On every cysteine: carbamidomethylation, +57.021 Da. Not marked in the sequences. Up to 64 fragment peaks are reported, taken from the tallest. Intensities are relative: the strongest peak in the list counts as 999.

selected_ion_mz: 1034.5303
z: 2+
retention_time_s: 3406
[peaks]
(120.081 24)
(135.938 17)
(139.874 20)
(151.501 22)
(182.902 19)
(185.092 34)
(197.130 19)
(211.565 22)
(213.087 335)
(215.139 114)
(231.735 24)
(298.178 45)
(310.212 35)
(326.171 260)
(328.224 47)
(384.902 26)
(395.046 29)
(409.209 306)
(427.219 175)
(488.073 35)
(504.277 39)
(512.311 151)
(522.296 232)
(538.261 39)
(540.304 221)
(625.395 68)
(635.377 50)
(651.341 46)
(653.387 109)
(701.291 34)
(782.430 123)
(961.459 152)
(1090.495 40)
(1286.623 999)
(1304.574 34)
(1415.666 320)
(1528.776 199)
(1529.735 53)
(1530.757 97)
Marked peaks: 504.28: y4, 961.46: y9, 1090.50: y10, 1286.62: y12, 1415.67: y13, 213.09: b2, 326.17: b3, 427.22: b4, 540.30: b5, 653.39: b6, 782.43: b7, 409.21: b4-H2O, 522.30: b5-H2O, 635.38: b6-H2O, 185.09: a2, 298.18: a3, 512.31: a5, 625.40: a6, 197.13: PV internal, 215.14: IT internal, 310.21: ITL-H2O internal, 328.22: ITL internal
Call: PDITLLEPVEGEAAEELSR (0.99)
Formula: C89H146N22O34
Calculated monoisotopic mass: 2067.0372 Da
Mass error: +4.3 ppm
Intensity explained: 84%
Bond coverage: 9 of 18
Precursor neutral mass: 2067.046 Da
Residues whose order the peaks leave open: P1-D2, P8-V9, G11-E15, E16-R19

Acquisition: The sample comes from Homo sapiens. Method used for fragmentation: HCD.